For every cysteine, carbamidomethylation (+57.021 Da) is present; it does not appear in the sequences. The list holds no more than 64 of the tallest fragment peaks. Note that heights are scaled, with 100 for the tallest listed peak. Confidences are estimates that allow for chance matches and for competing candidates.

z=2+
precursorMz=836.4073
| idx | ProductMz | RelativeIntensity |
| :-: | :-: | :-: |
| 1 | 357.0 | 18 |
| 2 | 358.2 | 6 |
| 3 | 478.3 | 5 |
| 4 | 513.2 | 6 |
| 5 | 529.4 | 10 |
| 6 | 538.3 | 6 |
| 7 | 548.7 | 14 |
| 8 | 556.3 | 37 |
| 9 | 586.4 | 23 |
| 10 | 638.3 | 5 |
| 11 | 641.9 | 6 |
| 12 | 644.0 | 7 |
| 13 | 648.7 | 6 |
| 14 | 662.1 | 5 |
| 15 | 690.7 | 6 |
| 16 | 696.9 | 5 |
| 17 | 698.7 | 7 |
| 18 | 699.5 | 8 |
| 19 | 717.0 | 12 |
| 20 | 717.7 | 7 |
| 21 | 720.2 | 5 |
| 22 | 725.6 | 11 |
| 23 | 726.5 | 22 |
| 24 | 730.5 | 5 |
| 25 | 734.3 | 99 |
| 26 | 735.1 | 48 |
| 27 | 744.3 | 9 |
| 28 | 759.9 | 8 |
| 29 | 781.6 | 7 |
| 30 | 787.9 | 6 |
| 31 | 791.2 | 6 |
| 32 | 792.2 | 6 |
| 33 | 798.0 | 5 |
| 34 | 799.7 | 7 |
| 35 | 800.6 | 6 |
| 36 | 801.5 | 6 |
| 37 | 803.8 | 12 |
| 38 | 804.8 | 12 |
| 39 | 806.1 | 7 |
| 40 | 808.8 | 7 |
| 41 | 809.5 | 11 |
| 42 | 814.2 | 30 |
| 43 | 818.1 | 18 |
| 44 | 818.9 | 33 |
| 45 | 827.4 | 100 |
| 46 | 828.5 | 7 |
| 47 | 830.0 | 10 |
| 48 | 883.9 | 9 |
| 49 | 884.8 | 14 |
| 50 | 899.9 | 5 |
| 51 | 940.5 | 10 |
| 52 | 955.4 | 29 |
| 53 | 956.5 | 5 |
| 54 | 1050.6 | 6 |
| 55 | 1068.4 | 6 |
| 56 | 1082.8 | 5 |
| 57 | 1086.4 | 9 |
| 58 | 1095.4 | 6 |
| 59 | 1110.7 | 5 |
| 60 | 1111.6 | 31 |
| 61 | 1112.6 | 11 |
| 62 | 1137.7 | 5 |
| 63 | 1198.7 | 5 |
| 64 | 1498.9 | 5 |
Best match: unknown
Neutral mass: 1670.800 Da

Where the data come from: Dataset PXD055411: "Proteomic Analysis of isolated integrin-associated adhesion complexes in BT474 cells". Sample from Homo sapiens. Mass spectrometer: LTQ FT. The fragment scans are low resolution (about ±0.5 m/z).